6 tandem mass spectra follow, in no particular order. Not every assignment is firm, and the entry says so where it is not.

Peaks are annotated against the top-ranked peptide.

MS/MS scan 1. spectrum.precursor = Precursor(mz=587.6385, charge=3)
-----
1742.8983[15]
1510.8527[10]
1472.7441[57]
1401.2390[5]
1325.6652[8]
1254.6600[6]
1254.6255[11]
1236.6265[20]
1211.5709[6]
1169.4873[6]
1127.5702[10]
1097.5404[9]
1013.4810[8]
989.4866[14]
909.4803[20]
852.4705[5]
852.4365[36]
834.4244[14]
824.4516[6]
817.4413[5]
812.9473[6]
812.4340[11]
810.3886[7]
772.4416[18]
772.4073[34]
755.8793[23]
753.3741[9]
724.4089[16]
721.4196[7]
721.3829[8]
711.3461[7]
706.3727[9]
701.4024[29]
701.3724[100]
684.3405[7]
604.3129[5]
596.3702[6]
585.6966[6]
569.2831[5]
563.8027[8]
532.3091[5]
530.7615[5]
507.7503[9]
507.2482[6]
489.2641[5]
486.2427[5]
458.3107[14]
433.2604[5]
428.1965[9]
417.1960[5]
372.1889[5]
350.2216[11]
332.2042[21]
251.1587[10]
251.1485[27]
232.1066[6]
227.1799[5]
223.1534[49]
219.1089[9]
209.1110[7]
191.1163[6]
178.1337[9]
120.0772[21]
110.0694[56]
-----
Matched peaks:
701.3724  y6
110.0694  imm. H
223.1534  a2
852.4365  b8
772.4073  y7
251.1485  b2
755.8793  y14++
332.2042  b3-H2O
909.4803  y8
989.4866  b9
834.4244  b8-H2O
350.2216  b3
812.4340  y15++
428.1965  int PGLC[+57.0215]
1097.5404  y10
721.3829  b7
684.3405  y6-NH3
1211.5709  y11
417.1960  y3-NH3
530.7615  b10++
372.1889  int TVNG
433.2604  b4-H2O
604.3129  y5
486.2427  b9-H2O++
Plausible peptides:
  HLVTVNGMHAPGLC[+57.0215]VR (confidence 0.99)
Modified residues: carbamidomethylation on C14
Monoisotopic mass: 1759.8974 Da
Precursor error: -2.1 ppm
Residues whose order the peaks leave open: T4-V5, G12-R16

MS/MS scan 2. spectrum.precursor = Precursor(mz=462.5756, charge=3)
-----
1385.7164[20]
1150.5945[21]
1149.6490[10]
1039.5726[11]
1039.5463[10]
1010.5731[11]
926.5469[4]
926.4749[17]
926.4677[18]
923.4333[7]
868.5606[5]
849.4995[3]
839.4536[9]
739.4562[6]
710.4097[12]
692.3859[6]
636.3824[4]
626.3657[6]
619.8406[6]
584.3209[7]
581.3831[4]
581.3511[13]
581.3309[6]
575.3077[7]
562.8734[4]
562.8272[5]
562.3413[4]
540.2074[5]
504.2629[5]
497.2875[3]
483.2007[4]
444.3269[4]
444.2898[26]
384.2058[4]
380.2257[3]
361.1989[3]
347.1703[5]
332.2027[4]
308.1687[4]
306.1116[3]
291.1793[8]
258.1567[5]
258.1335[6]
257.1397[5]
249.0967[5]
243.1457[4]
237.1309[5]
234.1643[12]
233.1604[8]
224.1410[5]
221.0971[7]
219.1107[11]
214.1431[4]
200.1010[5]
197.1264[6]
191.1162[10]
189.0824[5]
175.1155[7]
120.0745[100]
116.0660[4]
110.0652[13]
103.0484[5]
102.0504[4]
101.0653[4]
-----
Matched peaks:
444.2898  y4
1150.5945  y10-NH3
1385.7164  precursor
926.4677  y8
581.3511  y5
219.1107  b2
1039.5463  y9
191.1162  a2
839.4536  y7
291.1793  y5++
575.3077  y10-H2O++
584.3209  y10++
175.1155  y1
692.3859  y6-H2O
347.1703  b3
308.1687  int HGI
Plausible peptides:
  FAQLSEEHGIVR (confidence 0.99)
Modified residues: none
Monoisotopic mass: 1384.7099 Da
Precursor error: -3.6 ppm
Residues whose order the peaks leave open: F1-A2, G9-V11

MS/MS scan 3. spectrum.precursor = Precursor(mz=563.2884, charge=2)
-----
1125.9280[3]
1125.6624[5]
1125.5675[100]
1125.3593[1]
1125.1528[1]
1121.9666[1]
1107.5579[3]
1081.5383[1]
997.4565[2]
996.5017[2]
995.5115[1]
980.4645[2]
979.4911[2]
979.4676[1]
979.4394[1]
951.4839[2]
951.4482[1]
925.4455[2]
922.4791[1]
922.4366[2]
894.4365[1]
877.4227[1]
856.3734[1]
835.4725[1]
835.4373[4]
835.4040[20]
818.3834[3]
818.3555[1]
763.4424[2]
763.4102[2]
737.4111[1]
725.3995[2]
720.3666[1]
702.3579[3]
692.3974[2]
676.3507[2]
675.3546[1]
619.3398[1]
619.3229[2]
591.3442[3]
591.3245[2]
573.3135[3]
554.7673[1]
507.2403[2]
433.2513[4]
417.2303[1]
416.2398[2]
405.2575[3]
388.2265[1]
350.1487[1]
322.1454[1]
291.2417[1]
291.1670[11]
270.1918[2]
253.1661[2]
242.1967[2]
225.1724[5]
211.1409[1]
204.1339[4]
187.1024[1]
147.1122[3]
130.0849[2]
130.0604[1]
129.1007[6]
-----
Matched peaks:
1125.5675  precursor
835.4040  b6
291.1670  y3
129.1007  y1-H2O
204.1339  y2
433.2513  b3
147.1122  y1
405.2575  a3
818.3834  b6-NH3
130.0849  y1-NH3
922.4366  b7
253.1661  b2-NH3
507.2403  y5
242.1967  a2
270.1918  b2
619.3398  b4
979.4676  b8
951.4482  y8-H2O
856.3734  y7
554.7673  precursor-NH3++
Plausible peptides:
  RIYWTDSGK (confidence 0.99)
Modified residues: none
Monoisotopic mass: 1124.5615 Da
Precursor error: +0.7 ppm
Residues whose order the peaks leave open: R1-I2, T5-D6

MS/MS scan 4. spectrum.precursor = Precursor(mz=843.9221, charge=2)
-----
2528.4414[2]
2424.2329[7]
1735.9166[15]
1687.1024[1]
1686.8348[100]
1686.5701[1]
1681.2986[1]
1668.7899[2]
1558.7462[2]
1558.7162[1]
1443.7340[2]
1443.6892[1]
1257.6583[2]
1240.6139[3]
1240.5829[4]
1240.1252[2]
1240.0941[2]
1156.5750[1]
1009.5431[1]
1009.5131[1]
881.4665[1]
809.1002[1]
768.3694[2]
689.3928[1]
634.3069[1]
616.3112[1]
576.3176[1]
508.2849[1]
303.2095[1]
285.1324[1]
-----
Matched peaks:
1240.6139  y10-NH3
768.3694  y6
1443.6892  y12
1009.5131  y8
881.4665  y7
508.2849  y4
1156.5750  y9
1558.7162  y13
Plausible peptides:
  KDGETFQLMELYGR (confidence 0.90)
Modified residues: none
Monoisotopic mass: 1685.8083 Da
Precursor error: +12.6 ppm
Residues whose order the peaks leave open: G3-T5, M9-E10, L11-R14

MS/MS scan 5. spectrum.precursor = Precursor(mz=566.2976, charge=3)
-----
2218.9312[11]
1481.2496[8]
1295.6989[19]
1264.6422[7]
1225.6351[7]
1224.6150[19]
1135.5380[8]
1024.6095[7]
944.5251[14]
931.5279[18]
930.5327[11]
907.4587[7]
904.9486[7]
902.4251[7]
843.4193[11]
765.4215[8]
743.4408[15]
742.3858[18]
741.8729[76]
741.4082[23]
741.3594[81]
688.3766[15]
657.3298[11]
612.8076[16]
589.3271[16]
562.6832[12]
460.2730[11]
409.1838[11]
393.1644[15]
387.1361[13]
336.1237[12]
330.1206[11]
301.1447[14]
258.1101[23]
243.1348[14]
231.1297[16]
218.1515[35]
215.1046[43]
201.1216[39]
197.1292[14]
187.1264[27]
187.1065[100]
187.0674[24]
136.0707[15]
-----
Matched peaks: none made
Plausible peptides: unidentified

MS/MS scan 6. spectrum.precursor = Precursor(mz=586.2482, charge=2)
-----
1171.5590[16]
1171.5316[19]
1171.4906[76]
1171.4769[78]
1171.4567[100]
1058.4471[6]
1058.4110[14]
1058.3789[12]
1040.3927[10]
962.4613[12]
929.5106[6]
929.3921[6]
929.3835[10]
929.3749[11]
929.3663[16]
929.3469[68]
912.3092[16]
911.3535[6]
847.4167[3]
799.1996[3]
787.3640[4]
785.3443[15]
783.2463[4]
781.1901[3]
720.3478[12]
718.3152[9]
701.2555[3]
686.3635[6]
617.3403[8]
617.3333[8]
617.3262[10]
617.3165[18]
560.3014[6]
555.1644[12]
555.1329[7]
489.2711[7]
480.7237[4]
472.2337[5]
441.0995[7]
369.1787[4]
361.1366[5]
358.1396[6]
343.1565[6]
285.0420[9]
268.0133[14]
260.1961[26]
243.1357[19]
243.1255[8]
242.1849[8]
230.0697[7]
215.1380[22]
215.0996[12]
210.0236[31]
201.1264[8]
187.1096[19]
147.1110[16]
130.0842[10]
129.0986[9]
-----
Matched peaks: none made
Plausible peptides: unidentified

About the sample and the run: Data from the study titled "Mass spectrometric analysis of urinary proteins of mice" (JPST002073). Organism(s): Mus musculus. The peptides come from proteins digested with trypsin. MS/MS acquired on TripleTOF 5600.